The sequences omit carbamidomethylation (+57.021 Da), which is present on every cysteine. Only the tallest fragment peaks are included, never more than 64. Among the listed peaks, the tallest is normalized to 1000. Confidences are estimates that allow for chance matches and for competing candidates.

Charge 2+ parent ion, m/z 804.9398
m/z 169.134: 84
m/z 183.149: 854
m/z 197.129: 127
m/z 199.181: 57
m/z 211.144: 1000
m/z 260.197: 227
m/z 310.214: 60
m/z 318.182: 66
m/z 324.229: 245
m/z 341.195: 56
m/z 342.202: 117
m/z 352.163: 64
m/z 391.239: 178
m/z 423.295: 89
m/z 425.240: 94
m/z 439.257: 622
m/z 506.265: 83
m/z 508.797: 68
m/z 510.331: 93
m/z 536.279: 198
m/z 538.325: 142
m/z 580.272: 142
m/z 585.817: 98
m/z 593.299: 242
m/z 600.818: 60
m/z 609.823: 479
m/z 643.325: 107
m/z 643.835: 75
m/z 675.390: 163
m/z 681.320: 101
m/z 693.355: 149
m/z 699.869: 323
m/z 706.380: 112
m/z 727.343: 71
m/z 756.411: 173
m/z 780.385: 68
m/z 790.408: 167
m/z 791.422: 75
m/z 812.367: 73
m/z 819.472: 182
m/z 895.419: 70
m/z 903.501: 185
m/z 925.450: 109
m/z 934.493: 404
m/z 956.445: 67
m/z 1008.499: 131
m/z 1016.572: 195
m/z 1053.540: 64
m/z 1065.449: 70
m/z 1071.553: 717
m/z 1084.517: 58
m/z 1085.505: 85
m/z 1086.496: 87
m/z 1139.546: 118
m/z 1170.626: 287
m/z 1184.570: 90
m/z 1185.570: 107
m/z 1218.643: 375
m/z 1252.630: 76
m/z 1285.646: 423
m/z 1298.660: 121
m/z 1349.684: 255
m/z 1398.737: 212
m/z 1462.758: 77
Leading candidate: ILNLSGIQTYDMIK [0.50]
Observed mass: 1607.865 Da
Interpreted peaks:
1218.643	b11
1349.684	b12
260.197	y2
391.239	y3
506.265	y4
1462.758	b13
199.181	a2

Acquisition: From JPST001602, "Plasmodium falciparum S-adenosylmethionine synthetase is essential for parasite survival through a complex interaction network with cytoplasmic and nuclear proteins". Biotin labelling (50 µM); streptavidin bead enrichment; SP3 tryptic digestion; nanoLC on HSS-T3 C18 with a 40-min gradient; Orbitrap Exploris 480 positive-mode DDA Top10; label-free quantification in MaxQuant; three technical replicates. Experimental condition: organism: Plasmodium falciparum; strain: NF54; extract: streptavidin pull-down of biotinylated proteins; method: nanoLC-MS/MS Orbitrap Exploris 480 DDA positive mode. The proteins underwent trypsin digestion. Precursors were fragmented using HCD.